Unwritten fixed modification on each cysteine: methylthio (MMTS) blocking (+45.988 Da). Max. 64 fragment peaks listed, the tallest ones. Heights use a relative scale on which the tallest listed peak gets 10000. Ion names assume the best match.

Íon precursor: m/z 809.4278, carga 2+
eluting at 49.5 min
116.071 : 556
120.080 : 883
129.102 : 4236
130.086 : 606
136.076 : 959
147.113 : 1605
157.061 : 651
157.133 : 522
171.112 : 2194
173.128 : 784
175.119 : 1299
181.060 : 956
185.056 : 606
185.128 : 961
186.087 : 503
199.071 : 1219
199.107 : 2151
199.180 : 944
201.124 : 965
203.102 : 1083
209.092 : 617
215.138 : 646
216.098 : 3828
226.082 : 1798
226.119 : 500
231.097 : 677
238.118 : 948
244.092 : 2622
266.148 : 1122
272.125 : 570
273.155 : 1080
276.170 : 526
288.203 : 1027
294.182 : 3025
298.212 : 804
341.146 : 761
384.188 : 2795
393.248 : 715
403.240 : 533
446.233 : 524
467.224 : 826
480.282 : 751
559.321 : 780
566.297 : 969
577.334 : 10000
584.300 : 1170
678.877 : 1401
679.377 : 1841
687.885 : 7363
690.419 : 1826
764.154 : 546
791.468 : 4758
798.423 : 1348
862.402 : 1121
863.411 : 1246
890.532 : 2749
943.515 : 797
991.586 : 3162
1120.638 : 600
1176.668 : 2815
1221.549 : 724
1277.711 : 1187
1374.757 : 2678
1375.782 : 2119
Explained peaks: 147.113 is y1, 294.182 is y2, 393.248 is y3, 480.282 is y4, 577.334 is y5, 690.419 is y6, 791.468 is y7, 890.532 is y8, 991.586 is y9, 1176.668 is y11, 1277.711 is y12, 1374.757 is y13, 687.885 is y13^2, 244.092 is b2, 341.146 is b3, 129.102 is y1-18, 130.086 is y1-17, 276.170 is y2-18, 559.321 is y5-18, 678.877 is y13-18^2, 679.377 is y13-17^2, 226.082 is b2-18, 216.098 is a2, 171.112 is internal PT-28, 173.128 is internal TV-28, 186.087 is internal GQ, 199.107 is internal PT, 201.124 is internal TV, 215.138 is internal TL, 384.188 is internal PTGQ, 120.080 is imm(F)
Proposed peptide: NEPTGQTVTLPSVFK
Probability: 99%
Modifications: none
Formula: C72H116N18O24
Calculated monoisotopic mass: 1616.8410 Da
Precursor error: +0.0 ppm
Share of listed intensity explained: 71%
Precursor neutral mass: 1616.841 Da
Order not fixed by the main ion series: N1-E2, G5-Q6

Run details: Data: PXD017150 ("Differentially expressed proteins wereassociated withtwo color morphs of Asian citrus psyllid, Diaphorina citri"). In terms of species, the sample is from Diaphorina citri. Protease used: trypsin. MS used: Q Exactive.